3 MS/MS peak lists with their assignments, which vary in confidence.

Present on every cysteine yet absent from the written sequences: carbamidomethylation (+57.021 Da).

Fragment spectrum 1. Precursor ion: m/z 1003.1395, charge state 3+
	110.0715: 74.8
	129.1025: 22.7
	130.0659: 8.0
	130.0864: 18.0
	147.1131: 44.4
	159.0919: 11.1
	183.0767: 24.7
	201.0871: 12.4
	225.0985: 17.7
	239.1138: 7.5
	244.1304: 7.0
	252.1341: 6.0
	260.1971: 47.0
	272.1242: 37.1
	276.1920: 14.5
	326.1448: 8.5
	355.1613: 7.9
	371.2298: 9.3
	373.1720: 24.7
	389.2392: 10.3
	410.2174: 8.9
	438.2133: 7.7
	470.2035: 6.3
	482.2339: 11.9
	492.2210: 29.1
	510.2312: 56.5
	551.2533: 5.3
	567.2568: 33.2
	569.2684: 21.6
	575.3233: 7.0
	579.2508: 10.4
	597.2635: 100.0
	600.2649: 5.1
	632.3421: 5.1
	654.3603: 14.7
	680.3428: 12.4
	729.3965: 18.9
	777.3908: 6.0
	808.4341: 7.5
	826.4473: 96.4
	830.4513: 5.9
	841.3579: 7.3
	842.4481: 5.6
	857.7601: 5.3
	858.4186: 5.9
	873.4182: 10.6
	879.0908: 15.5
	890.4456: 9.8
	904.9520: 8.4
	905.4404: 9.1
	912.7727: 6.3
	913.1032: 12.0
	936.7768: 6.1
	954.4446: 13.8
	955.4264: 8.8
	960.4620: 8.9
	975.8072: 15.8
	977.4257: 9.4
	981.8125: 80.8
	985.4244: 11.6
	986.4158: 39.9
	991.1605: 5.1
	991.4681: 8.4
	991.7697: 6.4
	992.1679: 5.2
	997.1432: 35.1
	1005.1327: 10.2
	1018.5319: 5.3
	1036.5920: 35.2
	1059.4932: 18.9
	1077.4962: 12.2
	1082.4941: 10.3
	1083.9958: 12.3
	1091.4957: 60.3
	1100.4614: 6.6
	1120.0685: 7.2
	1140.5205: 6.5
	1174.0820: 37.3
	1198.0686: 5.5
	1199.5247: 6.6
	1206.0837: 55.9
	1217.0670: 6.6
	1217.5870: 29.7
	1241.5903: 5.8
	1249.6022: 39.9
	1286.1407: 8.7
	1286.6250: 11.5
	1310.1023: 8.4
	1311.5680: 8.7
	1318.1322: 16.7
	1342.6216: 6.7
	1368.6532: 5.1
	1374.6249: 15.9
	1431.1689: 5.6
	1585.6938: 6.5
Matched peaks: 147.1131 is y1+ +K | 260.1971 is y2+ +I | 389.2392 is y3+ +E | 575.3233 is y4+ +W | 632.3421 is y5+ +G | 729.3965 is y6+ +P | 826.4473 is y7+ +P | 1036.5920 is y9+ +PL | 654.3603 is y11++ +RD | 904.9520 is y17++ | 1018.5319 is y19++ +QV | 1206.0837 is y22++ +PM[+15.9949]M | 1249.6022 is y23++ +S | 1318.1322 is y24++ +H | 1368.6532 is y25++ +T | 912.7727 is y25+++ | 201.0871 is b2+ +[+42.0106]-SA | 272.1242 is b3+ +A | 373.1720 is b4+ +T | 510.2312 is b5+ +H | 597.2635 is b6+ +S | 841.3579 is b8+ +PM[+15.9949] | 1100.4614 is b10+ +MQ | 1199.5247 is b11+ +V | 600.2649 is b11++ | 1585.6938 is b16+ | 986.4158 is b19++ +DRD | 1091.4957 is b21++ +PL | 1217.0670 is b24++ +PPG | 1310.1023 is b25++ +W | 1374.6249 is b26++ +E | 1431.1689 is b27++ +I | 129.1025 is y1-H2O+ | 130.0864 is y1-NH3+ | 371.2298 is y3-H2O+ | 808.4341 is y7-H2O+ | 1174.0820 is y22-CH4SO++ | 183.0767 is b2-H2O+ | 355.1613 is b4-H2O+ | 492.2210 is b5-H2O+ | 579.2508 is b6-H2O+ | 977.4257 is b19-H2O++ | 1082.4941 is b21-H2O++ | 244.1304 is a3+ | 569.2684 is a6+ | 981.8125 is parent-CH4SO+++ | 997.1432 is parent-H2O+++ | 225.0985 is HS internal | 239.1138 is TH internal | 252.1341 is PPG internal | 326.1448 is THS internal | 438.2133 is PPGW internal | 470.2035 is PGWE internal | 567.2568 is PPGWE internal | 680.3428 is PPGWEI internal | 110.0715 is imm(H) | 159.0919 is imm(W) | 913.1032 is y25+++ iso1
Suggested sequence: [+42.0106]-SAATHSPM[+15.9949]MQVASGNGDRDPLPPGWEIK
Certainty: 0.80
Close rivals: [+42.0106]-SAATHSPMM[+15.9949]QVASGNGDRDPLPPGWEIK - 0.20
The site of the modification is ambiguous.

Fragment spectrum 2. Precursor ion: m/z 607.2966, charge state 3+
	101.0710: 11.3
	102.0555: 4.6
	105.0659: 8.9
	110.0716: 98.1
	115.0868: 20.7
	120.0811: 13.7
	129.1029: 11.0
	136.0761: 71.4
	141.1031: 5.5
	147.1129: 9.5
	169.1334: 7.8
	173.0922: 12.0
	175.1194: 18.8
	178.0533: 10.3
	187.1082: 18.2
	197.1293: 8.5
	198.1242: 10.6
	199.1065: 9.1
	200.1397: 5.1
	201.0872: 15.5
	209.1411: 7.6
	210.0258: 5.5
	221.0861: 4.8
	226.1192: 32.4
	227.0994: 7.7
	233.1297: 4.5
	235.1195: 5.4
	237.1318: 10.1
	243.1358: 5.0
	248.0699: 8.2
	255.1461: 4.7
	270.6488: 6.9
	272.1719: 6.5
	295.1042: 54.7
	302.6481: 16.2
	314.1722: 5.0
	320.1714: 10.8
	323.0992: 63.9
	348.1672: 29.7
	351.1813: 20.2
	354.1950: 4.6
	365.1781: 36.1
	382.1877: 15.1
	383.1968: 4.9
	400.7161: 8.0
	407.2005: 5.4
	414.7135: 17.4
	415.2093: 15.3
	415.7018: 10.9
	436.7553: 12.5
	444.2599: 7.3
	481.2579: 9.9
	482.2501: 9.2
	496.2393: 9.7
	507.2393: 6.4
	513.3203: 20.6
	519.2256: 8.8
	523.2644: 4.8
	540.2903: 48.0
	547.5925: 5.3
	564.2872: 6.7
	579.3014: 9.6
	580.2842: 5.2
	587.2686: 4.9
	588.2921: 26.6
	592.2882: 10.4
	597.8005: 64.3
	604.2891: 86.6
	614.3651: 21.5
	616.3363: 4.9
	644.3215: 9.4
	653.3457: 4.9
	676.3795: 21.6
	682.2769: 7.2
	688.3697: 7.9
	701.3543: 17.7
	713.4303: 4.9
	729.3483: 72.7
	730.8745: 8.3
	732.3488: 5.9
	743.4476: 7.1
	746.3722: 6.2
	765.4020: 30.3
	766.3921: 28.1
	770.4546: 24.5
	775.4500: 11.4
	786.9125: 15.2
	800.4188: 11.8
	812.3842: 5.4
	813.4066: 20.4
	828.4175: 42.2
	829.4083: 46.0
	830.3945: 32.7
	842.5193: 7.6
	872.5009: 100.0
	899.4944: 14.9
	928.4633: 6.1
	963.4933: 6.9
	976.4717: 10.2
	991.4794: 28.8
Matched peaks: 175.1194 is y1+ +R | 507.2393 is y4+ +GM[+15.9949]Q | 604.2891 is y5+ +P | 302.6481 is y5++ | 732.3488 is y6+ +Q | 829.4083 is y7+ +P | 348.1672 is b3+ +[-17.0265]-QVH | 592.2882 is b5+ +PF | 729.3483 is b6+ +H | 365.1781 is b6++ | 828.4175 is b7+ +V | 414.7135 is b7++ | 991.4794 is b8+ +Y | 496.2393 is b8++ | 540.2903 is y5-CH4SO+ | 587.2686 is y5-NH3+ | 270.6488 is y5-CH4SO++ | 765.4020 is y7-CH4SO+ | 928.4633 is y8-CH4SO+ | 320.1714 is a3+ | 701.3543 is a6+ | 800.4188 is a7+ | 382.1877 is HPF internal | 481.2579 is VHPF internal | 644.3215 is PFHVY internal | 101.0710 is imm(Q) | 110.0716 is imm(H) | 120.0811 is imm(F) | 136.0761 is imm(Y)
Suggested sequence: [-17.0265]-QVHPFHVYPQPGM[+15.9949]QR
Certainty: 0.99

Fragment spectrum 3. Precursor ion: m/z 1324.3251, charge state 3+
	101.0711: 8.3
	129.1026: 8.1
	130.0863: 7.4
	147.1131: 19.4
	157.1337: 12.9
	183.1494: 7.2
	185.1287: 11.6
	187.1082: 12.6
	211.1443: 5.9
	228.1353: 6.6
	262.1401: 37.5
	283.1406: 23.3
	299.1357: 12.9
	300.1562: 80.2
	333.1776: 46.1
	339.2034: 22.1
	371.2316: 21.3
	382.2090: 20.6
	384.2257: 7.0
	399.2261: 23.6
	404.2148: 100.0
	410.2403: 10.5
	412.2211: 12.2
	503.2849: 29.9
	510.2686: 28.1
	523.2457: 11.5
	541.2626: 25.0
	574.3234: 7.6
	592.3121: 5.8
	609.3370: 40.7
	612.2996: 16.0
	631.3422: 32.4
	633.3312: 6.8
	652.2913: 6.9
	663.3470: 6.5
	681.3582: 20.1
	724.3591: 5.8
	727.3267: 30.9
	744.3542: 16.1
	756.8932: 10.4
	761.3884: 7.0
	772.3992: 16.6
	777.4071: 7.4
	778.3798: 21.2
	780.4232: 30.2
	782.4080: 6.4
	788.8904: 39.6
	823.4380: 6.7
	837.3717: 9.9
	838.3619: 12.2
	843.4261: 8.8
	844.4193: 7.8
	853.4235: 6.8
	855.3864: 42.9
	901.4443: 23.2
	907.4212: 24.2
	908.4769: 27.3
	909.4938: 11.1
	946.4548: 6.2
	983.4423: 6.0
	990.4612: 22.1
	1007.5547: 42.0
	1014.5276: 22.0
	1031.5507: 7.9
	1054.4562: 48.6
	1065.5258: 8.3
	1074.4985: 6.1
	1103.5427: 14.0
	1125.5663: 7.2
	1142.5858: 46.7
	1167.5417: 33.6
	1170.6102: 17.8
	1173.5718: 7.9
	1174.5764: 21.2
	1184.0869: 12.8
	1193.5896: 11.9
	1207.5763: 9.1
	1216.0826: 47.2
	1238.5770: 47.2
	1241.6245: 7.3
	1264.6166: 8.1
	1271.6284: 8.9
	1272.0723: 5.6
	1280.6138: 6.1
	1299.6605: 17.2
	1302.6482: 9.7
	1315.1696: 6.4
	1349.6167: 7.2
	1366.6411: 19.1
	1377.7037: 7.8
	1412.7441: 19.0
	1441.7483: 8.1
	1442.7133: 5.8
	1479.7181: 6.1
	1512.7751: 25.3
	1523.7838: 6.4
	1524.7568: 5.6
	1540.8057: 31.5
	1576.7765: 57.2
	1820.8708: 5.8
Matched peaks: 147.1131 is y1+ +K | 262.1401 is y2+ +D | 333.1776 is y3+ +A | 404.2148 is y4+ +A | 503.2849 is y5+ +V | 574.3234 is y6+ +A | 631.3422 is y7+ +G | 778.3798 is y8+ +M[+15.9949] | 907.4212 is y9+ +E | 1054.4562 is y10+ +M[+15.9949] | 1167.5417 is y11+ +I | 1238.5770 is y12+ +A | 1366.6411 is y13+ +Q | 1479.7181 is y14+ +L | 1576.7765 is y15+ +P | 788.8904 is y15++ | 1216.0826 is y23++ | 185.1287 is b2+ +AI | 300.1562 is b3+ +D | 399.2261 is b4+ +V | 681.3582 is b7+ +PGQ | 780.4232 is b8+ +V | 908.4769 is b9+ +Q | 1007.5547 is b10+ +V | 1170.6102 is b11+ +Y | 1299.6605 is b12+ +E | 1412.7441 is b13+ +L | 1540.8057 is b14+ +Q | 129.1026 is y1-H2O+ | 130.0863 is y1-NH3+ | 843.4261 is y9-CH4SO+ | 990.4612 is y10-CH4SO+ | 1103.5427 is y11-CH4SO+ | 1174.5764 is y12-CH4SO+ | 1349.6167 is y13-NH3+ | 1512.7751 is y15-CH4SO+ | 756.8932 is y15-CH4SO++ | 1184.0869 is y23-CH4SO++ | 1207.5763 is y23-NH3++ | 663.3470 is b7-H2O+ | 1523.7838 is b14-NH3+ | 157.1337 is a2+ | 371.2316 is a4+ | 183.1494 is PL-CO internal | 211.1443 is PL internal | 228.1353 is QV internal | 283.1406 is PGQ internal | 299.1357 is PSN internal | 339.2034 is LQP internal | 382.2090 is VPGQ internal | 410.2403 is PLQA internal | 412.2211 is PSNL internal | 510.2686 is PGQVQ internal | 541.2626 is PSNLE internal | 609.3370 is PGQVQV internal | 612.2996 is PSNLEA internal | 101.0711 is imm(Q)
Suggested sequence: AIDVPGQVQVYELQPSNLEADQPLQAIM[+15.9949]EM[+15.9949]GAVAADK
Certainty: 0.99

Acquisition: Biological source: Homo sapiens. Anti-FLAG immunoprecipitation of BAG3-FLAG, SDS-PAGE, band excision, in-gel trypsin digestion; EASY-nLC 1000 nanoLC, homemade C18 column, Q Exactive Plus DDA (top 20), phospho-S/T/Y search in Proteome Discoverer 2.4. Sample details: strain: HEK293; material: cells; genotype: BAG3-FLAG + CaMKIIβ(D-S)-Myc overexpression; extract: anti-FLAG immunoprecipitate, BAG3 gel band, trypsin digest. Peptides were produced with trypsin as the protease. The technique used to fragment the peptides was HCD.